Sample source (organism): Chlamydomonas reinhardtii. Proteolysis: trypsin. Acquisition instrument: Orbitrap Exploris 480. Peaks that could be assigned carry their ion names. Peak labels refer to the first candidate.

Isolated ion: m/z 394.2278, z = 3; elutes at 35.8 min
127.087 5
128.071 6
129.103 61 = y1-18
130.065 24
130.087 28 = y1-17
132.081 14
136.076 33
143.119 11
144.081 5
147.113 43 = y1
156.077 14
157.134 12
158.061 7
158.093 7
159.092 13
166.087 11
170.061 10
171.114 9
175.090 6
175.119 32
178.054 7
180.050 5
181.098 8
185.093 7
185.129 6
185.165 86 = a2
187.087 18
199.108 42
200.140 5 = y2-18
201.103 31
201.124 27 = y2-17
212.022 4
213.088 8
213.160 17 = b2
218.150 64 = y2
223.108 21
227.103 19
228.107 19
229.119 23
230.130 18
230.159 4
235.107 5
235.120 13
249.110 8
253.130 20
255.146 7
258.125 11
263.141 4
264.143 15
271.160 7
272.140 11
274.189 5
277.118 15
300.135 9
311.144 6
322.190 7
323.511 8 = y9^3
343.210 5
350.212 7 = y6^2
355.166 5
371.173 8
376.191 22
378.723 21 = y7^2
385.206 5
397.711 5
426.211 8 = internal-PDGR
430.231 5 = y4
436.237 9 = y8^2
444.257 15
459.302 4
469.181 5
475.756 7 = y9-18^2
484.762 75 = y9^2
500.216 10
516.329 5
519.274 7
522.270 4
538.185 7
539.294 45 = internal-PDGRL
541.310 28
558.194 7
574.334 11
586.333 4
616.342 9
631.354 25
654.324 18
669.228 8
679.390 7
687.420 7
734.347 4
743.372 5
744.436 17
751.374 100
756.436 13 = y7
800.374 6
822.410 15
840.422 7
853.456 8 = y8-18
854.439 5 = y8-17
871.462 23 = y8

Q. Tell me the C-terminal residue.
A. Lysine, symbol K.

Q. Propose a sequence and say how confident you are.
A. IVPDGRLPDAK
Estimated confidence: secure
Lower-ranked matches: none